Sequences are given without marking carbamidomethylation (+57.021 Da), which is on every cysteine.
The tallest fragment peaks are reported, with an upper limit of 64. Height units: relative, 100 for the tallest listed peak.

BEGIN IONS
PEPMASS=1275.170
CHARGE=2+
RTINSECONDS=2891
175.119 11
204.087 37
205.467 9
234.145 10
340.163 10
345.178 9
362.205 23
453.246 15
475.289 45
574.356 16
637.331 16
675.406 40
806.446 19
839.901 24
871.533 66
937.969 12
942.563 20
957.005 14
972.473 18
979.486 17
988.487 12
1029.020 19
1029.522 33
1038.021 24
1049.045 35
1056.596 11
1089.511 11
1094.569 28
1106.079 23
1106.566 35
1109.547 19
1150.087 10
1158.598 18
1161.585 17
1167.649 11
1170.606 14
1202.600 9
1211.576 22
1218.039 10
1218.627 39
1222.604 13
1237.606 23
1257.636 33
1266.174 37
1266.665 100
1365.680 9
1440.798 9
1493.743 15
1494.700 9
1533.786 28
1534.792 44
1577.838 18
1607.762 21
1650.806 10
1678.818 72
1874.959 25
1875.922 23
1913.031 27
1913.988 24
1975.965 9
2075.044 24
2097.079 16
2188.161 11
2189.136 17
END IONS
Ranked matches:
1. IPQNPSPHTHQQQNAPVTVIQSK (very high, 99%)
PTMs: none
Elemental formula: C110H177N35O35
Matched intensity: 74%
Backbone bonds with an ion: 16 of 22
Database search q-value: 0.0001
Taxon: Homo sapiens
Precursor neutral mass: 2548.325 Da
Order not fixed by the main ion series: P2-Q3, P5-S6, P7-T9, P16-V17, S22-K23
Matched peaks: 234.145 -> y2, 362.205 -> y3, 475.289 -> y4, 574.356 -> y5, 675.406 -> y6, 871.533 -> y8, 942.563 -> y9, 1056.596 -> y10, 1440.798 -> y13, 1577.838 -> y14, 1913.031 -> y17, 957.005 -> y17++, 2097.079 -> y19, 1049.045 -> y19++, 1106.079 -> y20++, 1218.627 -> y22++, 453.246 -> b4, 637.331 -> b6, 972.473 -> b9, 1109.547 -> b10, 1237.606 -> b11, 1365.680 -> b12, 1493.743 -> b13, 1607.762 -> b14, 1678.818 -> b15, 839.901 -> b15++, 1874.959 -> b17, 937.969 -> b17++, 1975.965 -> b18, 988.487 -> b18++, 2075.044 -> b19, 1038.021 -> b19++, 2188.161 -> b20, 1094.569 -> b20++, 1158.598 -> b21++, 345.178 -> y3-NH3, 1167.649 -> y11-NH3, 1161.585 -> y21-NH3++, 979.486 -> b18-H2O++, 1029.020 -> b19-H2O++, 1029.522 -> b19-NH3++, 1150.087 -> b21-NH3++, 1650.806 -> a15, 1266.174 -> precursor-H2O++, 1266.665 -> precursor-NH3++, 340.163 -> int. PQN

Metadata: Source organism: Homo sapiens. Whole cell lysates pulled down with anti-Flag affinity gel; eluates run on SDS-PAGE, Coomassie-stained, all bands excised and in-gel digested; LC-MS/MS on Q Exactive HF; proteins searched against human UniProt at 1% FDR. Sample conditions: material: cells; extract: anti-Flag immunoprecipitation. The proteins were cleaved with trypsin. Peptides were fragmented with HCD and the spectra were recorded on Q Exactive HF.